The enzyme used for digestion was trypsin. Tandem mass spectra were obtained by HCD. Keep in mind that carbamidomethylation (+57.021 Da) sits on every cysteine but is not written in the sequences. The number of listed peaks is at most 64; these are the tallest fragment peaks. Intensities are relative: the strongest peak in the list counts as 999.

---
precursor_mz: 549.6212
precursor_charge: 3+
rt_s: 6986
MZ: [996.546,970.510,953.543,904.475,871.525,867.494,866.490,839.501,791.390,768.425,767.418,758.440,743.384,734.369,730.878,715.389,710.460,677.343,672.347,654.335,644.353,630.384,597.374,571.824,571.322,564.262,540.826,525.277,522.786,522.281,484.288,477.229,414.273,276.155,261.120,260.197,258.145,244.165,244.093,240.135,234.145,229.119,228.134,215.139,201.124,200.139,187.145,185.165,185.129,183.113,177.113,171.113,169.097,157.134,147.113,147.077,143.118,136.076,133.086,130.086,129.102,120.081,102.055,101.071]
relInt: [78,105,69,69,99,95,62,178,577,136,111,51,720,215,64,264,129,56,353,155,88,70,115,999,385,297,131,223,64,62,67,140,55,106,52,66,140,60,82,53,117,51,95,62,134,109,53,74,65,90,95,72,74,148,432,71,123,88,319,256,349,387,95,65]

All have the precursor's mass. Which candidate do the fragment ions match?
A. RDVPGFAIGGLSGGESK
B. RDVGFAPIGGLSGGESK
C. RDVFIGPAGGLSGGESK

A - RDVPGFAIGGLSGGESK.

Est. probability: 99%
Assigned peaks: 743.384 b7, 791.390 y9, 147.113 y1, 120.081 immonium F, 672.347 b6, 129.102 y1-18, 564.262 y6, 715.389 a7, 130.086 y1-17, 525.277 b5, 734.369 y8, 654.335 b6-18, 258.145 internal GLS, 477.229 y5, 234.145 y2, 970.510 b10, 228.134 internal IGG, 102.055 immonium E, 644.353 a6, 244.093 internal GGE, 904.475 y10, 677.343 y7, 240.135 internal GLS-18